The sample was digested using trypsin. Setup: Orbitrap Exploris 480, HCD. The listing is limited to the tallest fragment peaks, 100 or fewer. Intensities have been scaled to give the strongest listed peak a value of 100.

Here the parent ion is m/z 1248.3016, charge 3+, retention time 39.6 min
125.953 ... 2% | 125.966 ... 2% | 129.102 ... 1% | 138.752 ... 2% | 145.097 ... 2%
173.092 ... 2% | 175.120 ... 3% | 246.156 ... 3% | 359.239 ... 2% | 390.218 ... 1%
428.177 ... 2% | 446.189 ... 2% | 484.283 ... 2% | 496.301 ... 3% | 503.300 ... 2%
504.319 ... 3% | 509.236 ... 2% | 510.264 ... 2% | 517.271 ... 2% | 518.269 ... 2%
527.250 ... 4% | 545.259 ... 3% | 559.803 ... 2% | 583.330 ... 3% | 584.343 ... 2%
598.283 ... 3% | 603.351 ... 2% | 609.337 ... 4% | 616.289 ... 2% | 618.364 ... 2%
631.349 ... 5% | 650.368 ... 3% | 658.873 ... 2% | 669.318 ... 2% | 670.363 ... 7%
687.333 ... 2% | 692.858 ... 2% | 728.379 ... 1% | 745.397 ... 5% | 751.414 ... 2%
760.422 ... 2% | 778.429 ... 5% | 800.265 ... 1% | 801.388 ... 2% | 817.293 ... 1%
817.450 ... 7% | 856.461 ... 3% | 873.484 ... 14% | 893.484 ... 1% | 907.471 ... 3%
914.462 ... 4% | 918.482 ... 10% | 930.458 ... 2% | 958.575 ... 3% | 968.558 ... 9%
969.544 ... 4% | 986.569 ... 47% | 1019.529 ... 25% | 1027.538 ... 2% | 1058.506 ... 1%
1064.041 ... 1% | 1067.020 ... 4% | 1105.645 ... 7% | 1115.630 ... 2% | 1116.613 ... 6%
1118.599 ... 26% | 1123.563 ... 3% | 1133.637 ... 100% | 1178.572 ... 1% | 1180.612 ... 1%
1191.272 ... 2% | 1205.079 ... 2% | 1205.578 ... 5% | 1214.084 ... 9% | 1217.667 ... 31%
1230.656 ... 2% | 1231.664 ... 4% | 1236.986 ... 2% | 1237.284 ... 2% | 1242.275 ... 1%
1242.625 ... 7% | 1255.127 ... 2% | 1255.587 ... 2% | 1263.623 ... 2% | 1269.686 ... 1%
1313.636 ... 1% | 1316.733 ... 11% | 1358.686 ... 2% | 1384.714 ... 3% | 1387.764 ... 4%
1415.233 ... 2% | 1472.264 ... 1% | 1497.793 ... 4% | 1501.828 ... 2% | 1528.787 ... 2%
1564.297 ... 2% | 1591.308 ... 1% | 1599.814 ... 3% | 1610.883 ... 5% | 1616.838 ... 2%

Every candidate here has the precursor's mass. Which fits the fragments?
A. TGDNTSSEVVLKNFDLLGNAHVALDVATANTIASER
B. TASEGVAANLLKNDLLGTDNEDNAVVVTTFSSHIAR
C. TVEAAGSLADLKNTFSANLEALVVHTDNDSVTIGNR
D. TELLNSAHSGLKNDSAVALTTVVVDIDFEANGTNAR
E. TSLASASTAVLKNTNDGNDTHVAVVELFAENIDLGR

B
Series b and y, matched ions: 2 for A, 44 for B, 5 for C, 4 for D and 2 for E.

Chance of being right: 99%
Assigned peaks: 145.097 (a2+) | 173.092 (b2+) | 175.120 (y1+) | 246.156 (y2+) | 359.239 (y3+) | 428.177 (b5-H2O+) | 446.189 (b5+) | 496.301 (y4+) | 510.264 (y9++) | 527.250 (b6-H2O+) | 545.259 (b6+) | 559.803 (y10++) | 583.330 (y5+) | 598.283 (b7-H2O+) | 609.337 (y11++) | 616.289 (b7+) | 650.368 (y12-NH3++) | 658.873 (y12++) | 669.318 (b8-H2O+) | 670.363 (y6+) | 687.333 (b8+) | 692.858 (b14++) | 751.414 (y14++) | 801.388 (b9+) | 914.462 (b10+) | 918.482 (y8+) | 930.458 (y17++) | 1019.529 (y9+) | 1027.538 (b11+) | 1058.506 (y20-NH3++) | 1064.041 (b21++) | 1067.020 (y20++) | 1118.599 (y10+) | 1123.563 (y21++) | 1178.572 (b23++) | 1205.079 (b24-H2O++) | 1205.578 (b24-NH3++) | 1214.084 (b24++) | 1217.667 (y11+) | 1242.625 (precursor-NH3+++) | 1255.127 (b25-NH3++) | 1263.623 (b25++) | 1269.686 (b13+) | 1316.733 (y12+) | 1358.686 (y25++) | 1384.714 (b14+) | 1387.764 (y13+) | 1415.233 (y26++) | 1497.793 (b15+) | 1501.828 (y14+) | 1528.787 (y28++) | 1564.297 (y29++) | 1591.308 (y30-NH3++) | 1599.814 (y30++) | 1610.883 (b16+) | 1616.838 (y15+)